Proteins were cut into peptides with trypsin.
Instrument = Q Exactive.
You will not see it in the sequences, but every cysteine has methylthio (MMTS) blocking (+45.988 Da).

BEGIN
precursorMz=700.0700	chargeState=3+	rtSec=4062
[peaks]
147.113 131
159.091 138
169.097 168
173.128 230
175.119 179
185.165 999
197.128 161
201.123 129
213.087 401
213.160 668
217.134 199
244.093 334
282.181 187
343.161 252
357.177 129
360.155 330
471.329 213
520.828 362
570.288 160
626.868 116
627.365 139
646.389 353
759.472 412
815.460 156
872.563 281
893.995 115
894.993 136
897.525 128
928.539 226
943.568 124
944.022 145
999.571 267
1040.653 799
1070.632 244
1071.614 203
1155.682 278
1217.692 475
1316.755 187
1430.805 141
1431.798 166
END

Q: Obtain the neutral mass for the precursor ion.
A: Applying (m/z − 1.00728) × 3 yields 2097.188 Da.

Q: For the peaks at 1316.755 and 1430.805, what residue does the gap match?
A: With a residue mass of 114.043, asparagine (N) matches the gap of 114.050.

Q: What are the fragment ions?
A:
- y1, 147.113
- a2, 185.165
- b2, 213.160
- internal VDQ, 343.161
- internal DQL, 357.177
- y4, 471.329
- y7, 815.460
- y16 2+, 893.995
- y8, 928.539
- y9, 999.571
- y10, 1070.632
- y11, 1217.692
- y12, 1316.755
- y13, 1430.805
- y13 M+1, 1431.798

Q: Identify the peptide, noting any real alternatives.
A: VLVDQLNVFAALENTPVKK [99%]